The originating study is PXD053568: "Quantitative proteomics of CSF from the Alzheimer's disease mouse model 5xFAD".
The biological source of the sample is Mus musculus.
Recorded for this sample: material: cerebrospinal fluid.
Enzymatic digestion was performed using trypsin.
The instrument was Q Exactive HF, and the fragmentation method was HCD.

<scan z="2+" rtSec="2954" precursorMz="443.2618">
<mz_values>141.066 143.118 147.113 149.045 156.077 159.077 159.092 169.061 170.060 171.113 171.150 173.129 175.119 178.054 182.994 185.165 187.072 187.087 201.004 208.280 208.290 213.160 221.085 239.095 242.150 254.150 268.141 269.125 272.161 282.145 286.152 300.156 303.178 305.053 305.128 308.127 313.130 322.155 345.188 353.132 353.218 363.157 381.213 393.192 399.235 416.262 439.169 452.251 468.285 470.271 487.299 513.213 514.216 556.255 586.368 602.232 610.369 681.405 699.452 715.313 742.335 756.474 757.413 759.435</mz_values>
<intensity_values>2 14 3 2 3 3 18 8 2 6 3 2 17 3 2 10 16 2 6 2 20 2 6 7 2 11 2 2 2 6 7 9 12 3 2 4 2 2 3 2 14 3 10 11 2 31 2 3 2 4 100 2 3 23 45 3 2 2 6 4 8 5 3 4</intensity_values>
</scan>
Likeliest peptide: EGLVALQR
Est. probability: 99%
PTMs: none
Calculated mass: 884.5080 Da
Precursor mass error: +1.2 ppm
Source protein: Lipopolysaccharide-binding protein (Lbp, Q61805)
Neutral mass: 884.509 Da
Stretches of unproven order: none
Fragment assignments: 487.299 (y4), 586.368 (y5), 416.262 (y3), 175.119 (y1), 187.072 (b2), 143.118 (internal GL-CO), 303.178 (y2), 185.165 (internal LV-CO), 381.213 (b4-H2O), 300.156 (b3), 169.061 (b2-H2O), 286.152 (y2-NH3), 282.145 (b3-H2O), 699.452 (y6), 171.113 (internal GL), 756.474 (y7), 470.271 (y4-NH3), 452.251 (b5-H2O), 159.077 (a2), 272.161 (a3), 399.235 (y3-NH3), 242.150 (internal LQ), 213.160 (internal LV)